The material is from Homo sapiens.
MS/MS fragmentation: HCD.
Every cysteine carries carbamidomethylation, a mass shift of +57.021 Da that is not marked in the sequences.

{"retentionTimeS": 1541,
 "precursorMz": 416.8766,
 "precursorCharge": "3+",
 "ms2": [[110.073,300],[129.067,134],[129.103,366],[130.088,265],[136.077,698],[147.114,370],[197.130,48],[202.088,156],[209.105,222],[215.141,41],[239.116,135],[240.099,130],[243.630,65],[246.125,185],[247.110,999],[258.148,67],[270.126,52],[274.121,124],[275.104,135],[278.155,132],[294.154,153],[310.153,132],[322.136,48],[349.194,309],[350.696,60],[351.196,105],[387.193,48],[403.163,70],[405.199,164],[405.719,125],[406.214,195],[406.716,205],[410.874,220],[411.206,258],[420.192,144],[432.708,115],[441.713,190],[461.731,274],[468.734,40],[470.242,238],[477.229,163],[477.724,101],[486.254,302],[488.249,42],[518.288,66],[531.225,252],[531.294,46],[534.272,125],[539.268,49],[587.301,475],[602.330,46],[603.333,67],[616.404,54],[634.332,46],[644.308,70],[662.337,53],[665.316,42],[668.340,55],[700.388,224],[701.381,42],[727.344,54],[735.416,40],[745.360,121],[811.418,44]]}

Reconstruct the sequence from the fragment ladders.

The precursor ion at m/z 416.8766 carries charge 3+, so its neutral mass is 1247.608 Da.

y ladder, read from the C-terminal end, beginning with water plus a proton (19.018):
y1 147.114: +128.096 = K
y2 278.155: +131.041 = M
y3 349.194: +71.039 = A
y4 486.254: +137.060 = H
y5 587.301: +101.047 = T
y6 700.388: +113.087 = L/I
MH+ minus the last y ion: 548.23 = unidentified residues

Result: <gap 548.23>LTHAMK, incomplete where a mass is shown. Any L could be I.

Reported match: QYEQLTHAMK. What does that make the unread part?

QYEQ weighs 548.223, for the gap of 548.23.
The peptide's calculated mass is 1247.597 Da.

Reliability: 0.99
Matched peaks: 110.073 = H immonium; 129.103 = y1-H2O; 130.088 = y1-NH3; 136.077 = Y immonium; 147.114 = y1; 197.130 = LT-H2O internal; 209.105 = HA internal; 215.141 = LT internal; 239.116 = TH internal; 243.630 = y4²⁺; 274.121 = b2-H2O; 275.104 = b2-NH3; 278.155 = y2; 294.154 = y5²⁺; 310.153 = THA internal; 349.194 = y3; 350.696 = y6²⁺; 403.163 = b3-H2O; 405.719 = y7-H2O²⁺; 406.214 = y7-NH3²⁺; 410.874 = precursor-H2O³⁺; 411.206 = precursor-NH3³⁺; 441.713 = b7-H2O²⁺; 470.242 = y8-H2O²⁺; 477.229 = b8-H2O²⁺; 477.724 = b8-NH3²⁺; 486.254 = y4; 531.225 = b4-H2O; 587.301 = y5; 644.308 = b5-H2O; 700.388 = y6; 745.360 = b6-H2O; 811.418 = y7-NH3